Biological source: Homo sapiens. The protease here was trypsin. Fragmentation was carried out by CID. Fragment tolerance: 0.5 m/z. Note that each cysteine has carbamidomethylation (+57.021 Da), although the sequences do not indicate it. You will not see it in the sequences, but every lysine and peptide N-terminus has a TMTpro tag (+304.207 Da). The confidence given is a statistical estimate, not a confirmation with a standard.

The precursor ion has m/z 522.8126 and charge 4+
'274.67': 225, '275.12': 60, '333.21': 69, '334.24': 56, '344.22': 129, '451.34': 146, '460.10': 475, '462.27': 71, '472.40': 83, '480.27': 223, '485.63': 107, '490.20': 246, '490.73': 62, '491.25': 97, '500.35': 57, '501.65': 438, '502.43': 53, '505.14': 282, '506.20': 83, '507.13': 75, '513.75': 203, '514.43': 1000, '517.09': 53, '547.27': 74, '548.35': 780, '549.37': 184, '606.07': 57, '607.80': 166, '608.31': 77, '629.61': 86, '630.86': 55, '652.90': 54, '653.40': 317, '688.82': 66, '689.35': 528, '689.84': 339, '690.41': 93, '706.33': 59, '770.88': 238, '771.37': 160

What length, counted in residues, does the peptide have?
The peptide has 9 residues.

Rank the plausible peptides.
KYVSQYYPK (99%)

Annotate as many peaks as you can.
y2 at 548.35, b6++ at 689.35, y5++ at 501.65, b7++ at 770.88, y2++ at 274.67, y2 isotope at 549.37, b5++ at 607.80, y1 at 451.34, b3++ at 500.35

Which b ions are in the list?
b3, b5, b6 and b7.

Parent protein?
Heterochromatin protein 1-binding protein 3 (HP1BP3, Q5SSJ5), residues 283 to 291.